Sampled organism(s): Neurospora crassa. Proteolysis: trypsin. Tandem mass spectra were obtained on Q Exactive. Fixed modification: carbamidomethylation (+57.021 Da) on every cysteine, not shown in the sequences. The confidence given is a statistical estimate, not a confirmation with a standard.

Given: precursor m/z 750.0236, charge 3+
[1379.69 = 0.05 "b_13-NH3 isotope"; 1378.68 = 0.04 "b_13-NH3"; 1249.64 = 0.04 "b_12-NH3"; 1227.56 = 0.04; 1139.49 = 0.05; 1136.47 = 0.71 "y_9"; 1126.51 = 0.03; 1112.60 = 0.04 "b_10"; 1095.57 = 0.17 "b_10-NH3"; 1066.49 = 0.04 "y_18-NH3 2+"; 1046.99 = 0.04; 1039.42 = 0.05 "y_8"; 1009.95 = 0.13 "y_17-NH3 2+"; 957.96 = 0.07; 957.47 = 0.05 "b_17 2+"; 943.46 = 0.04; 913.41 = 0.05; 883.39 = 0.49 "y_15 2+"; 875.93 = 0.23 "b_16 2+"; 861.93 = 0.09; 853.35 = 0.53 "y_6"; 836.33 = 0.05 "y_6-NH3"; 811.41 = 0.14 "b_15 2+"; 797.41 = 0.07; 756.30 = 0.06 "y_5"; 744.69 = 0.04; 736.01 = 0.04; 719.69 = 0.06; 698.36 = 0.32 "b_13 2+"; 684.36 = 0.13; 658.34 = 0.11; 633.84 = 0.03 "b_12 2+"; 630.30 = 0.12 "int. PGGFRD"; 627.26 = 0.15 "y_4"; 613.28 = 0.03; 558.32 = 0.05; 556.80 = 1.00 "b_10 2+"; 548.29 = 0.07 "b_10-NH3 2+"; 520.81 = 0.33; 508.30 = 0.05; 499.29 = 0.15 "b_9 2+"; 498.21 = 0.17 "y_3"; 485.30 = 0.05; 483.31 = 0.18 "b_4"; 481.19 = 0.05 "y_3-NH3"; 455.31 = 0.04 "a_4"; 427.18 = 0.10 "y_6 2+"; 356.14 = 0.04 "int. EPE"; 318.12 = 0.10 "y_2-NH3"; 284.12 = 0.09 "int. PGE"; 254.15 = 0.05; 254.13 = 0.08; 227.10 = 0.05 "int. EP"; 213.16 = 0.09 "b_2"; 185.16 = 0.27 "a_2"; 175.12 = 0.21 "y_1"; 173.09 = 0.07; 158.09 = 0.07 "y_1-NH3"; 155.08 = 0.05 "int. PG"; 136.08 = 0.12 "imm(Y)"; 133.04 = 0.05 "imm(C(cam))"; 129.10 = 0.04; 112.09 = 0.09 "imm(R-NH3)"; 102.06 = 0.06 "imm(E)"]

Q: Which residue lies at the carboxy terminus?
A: It is arginine (R).

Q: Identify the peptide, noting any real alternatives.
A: VLNRPGGFRDPGEPEEYCR
Reliability: 99%

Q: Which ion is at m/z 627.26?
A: The ion at m/z 627.26 is y_4, corresponding to the last 4 residues (EYCR), charge 1+.

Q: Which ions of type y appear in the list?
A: y1, y3, y4, y5, y6, y8, y9 and y15.

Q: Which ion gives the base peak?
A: The signal at m/z 556.80 corresponds to b_10 2+, namely the first 10 residues (VLNRPGGFRD), charge 2+.